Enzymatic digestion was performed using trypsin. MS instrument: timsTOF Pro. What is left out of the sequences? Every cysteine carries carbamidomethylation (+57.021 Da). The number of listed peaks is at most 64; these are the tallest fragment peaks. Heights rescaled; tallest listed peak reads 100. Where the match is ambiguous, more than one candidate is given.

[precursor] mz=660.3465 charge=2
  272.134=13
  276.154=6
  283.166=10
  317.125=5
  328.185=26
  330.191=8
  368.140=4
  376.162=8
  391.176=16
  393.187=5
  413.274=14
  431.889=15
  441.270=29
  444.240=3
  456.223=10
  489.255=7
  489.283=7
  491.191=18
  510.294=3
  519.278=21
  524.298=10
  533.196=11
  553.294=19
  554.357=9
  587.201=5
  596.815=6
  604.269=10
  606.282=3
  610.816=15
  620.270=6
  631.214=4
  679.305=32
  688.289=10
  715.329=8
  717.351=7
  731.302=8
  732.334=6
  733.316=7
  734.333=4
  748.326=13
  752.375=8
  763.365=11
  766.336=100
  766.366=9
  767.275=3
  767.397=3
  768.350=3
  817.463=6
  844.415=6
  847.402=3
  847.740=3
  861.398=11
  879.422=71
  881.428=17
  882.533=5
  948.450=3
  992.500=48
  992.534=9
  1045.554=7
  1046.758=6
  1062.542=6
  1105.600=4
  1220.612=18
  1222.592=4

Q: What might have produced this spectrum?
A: VDIILSCKDEK [0.99]

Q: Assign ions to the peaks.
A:
m/z 766.336: y6
m/z 879.422: y7
m/z 992.500: y8
m/z 679.305: y5
m/z 441.270: b4
m/z 328.185: b3
m/z 519.278: y4
m/z 553.294: y9^2
m/z 1220.612: y10
m/z 491.191: internal SCKD
m/z 391.176: y3
m/z 610.816: y10^2
m/z 413.274: a4
m/z 748.326: y6-H2O
m/z 861.398: y7-H2O
m/z 554.357: b5
m/z 376.162: internal SCK
m/z 276.154: y2
m/z 1105.600: y9